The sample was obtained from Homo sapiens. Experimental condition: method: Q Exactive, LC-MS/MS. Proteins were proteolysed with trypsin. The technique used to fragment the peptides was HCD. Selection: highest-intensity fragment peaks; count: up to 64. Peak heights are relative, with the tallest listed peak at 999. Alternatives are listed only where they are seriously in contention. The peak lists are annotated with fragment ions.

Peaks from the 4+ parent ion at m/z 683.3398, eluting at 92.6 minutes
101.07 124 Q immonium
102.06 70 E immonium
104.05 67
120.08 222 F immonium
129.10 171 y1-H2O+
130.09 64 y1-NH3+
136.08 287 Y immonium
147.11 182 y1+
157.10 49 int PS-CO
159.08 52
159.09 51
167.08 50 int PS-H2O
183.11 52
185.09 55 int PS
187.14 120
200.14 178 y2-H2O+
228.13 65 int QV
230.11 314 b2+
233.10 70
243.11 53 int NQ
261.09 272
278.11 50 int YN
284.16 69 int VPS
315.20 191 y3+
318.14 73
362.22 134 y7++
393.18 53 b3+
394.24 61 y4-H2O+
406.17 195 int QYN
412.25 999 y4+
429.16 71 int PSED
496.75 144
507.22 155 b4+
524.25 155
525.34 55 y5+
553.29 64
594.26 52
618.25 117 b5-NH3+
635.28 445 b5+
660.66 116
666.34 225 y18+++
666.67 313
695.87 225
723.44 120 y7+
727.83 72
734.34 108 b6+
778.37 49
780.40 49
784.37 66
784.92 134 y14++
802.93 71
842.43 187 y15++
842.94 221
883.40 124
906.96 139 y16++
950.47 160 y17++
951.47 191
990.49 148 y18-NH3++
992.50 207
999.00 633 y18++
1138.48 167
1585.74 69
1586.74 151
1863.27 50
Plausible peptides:
1. TQYNQVPSEDFERTPQSPTLPPAK - 99%
Elemental formula: C120H184N32O41; Monoisotopic mass: 2729.3297 Da; Explained intensity: 66%; From protein: Coxsackievirus and adenovirus receptor (CXADR, P78310); Precursor neutral mass: 2729.330 Da